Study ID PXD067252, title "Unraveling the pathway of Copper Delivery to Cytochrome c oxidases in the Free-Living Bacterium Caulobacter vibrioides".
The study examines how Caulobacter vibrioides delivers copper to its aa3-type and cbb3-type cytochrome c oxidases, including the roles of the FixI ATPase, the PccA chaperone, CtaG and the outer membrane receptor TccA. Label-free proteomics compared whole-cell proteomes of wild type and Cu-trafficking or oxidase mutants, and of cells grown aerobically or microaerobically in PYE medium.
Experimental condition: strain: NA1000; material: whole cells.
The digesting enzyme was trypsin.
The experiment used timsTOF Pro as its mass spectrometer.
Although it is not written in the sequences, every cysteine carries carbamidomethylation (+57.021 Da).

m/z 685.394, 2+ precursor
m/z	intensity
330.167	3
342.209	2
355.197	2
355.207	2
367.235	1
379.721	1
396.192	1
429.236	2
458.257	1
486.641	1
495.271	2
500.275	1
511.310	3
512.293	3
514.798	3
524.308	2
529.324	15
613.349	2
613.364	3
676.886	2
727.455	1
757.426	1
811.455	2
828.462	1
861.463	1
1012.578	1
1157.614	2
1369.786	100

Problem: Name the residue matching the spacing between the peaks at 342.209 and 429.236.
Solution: Delta = 87.027; match: serine (S) (residue mass 87.032).

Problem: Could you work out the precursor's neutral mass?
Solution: Take the m/z, subtract 1.00728, multiply what remains by 2, and you get 1368.773 Da.

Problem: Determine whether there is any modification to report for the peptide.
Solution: No, none to report.

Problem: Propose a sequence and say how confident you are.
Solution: VIESLALDPTRR 99%

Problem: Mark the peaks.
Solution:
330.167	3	IES internal
342.209	2	b3
355.197	2	?
355.207	2	PTR internal
367.235	1	?
379.721	1	?
396.192	1	?
429.236	2	b4
458.257	1	?
486.641	1	?
495.271	2	?
500.275	1	?
511.310	3	y4-H2O
512.293	3	y4-NH3
514.798	3	y9++
524.308	2	b5-H2O
529.324	15	y4
613.349	2	b6
613.364	3	?
676.886	2	prec-NH3++
727.455	1	?
757.426	1	y6
811.455	2	y7-NH3
828.462	1	y7
861.463	1	?
1012.578	1	?
1157.614	2	y10
1369.786	100	?

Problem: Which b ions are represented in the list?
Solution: b3, b4 and b6.

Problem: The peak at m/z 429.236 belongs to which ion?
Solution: m/z 429.236: b4, the first 4 residues (VIES), charge 1+.